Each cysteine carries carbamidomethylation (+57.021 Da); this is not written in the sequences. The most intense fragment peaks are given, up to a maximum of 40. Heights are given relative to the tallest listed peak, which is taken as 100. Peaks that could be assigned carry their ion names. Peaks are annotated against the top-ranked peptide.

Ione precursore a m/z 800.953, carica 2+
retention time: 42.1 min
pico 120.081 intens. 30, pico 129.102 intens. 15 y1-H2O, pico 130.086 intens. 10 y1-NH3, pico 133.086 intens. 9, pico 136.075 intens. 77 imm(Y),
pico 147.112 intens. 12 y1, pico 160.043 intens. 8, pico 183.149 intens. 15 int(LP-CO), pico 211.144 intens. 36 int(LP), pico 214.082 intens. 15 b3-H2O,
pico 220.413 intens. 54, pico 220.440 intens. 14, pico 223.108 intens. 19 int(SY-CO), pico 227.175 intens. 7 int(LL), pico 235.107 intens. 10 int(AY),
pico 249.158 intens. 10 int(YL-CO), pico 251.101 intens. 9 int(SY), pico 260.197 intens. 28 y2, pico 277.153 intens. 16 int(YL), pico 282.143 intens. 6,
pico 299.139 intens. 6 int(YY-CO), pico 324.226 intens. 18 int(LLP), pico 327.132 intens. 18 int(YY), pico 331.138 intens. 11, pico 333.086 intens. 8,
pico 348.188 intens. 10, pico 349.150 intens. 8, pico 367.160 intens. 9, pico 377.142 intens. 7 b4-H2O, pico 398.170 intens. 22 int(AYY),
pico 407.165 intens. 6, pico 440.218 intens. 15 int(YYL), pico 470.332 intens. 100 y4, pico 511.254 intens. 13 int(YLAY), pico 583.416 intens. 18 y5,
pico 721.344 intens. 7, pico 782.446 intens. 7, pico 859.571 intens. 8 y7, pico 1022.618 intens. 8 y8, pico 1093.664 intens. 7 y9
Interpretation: GSSYLAYYLLPLLK
Est. probability: 0.99
Mods: none
Molecular formula: C79H121N15O20
Residues the ladder does not order: G1-L5, Y8-L9, P11-L12

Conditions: The biological material was derived from Plasmodium falciparum 3D7. The sample: genotype: episomal PfRbx1-myc expression; treatment: Myc-Trap immunoprecipitation; extract: anti-Myc immunoprecipitate eluate. The peptides result from digestion with trypsin. MS instrument: Q Exactive HF | fragmentation: HCD.